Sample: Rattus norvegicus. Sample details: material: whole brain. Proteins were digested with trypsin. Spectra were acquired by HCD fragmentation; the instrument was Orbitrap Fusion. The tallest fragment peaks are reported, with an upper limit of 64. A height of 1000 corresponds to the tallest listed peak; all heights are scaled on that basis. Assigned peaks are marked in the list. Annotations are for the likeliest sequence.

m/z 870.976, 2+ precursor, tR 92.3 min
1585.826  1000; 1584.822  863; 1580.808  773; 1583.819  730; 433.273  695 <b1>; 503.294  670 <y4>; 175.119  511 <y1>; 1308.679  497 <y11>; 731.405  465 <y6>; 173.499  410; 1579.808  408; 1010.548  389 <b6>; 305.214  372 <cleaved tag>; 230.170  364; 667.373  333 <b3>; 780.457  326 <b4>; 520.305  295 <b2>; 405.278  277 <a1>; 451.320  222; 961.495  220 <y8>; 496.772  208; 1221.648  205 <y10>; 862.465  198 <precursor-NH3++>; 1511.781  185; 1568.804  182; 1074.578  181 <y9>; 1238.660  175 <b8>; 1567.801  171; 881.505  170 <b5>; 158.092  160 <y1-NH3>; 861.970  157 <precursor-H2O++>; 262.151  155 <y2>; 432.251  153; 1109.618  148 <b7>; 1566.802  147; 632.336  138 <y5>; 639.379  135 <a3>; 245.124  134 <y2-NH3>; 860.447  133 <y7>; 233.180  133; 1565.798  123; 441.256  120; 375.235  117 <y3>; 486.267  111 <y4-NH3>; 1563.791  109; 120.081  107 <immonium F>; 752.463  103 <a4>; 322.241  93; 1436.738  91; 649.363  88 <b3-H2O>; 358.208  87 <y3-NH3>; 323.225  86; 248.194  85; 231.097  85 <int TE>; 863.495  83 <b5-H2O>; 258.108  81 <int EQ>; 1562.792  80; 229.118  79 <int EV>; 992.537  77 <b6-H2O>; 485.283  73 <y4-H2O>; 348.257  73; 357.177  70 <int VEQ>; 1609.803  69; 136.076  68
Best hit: (tmtpro)-QSFLTEVEQLSR
Confidence in the match: 99%
Mods: a TMTpro tag on the N-terminus | Elemental formula: C70[13C]7H126N18[15N]2O25 | Explained intensity: 54% | Backbone bonds with an ion: 11 of 11 | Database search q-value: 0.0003 | Protein: Interleukin-1 receptor-associated kinase 1 (Irak1, A0A0G2JYX9) | Residues: 255-266 | Organism: Rattus norvegicus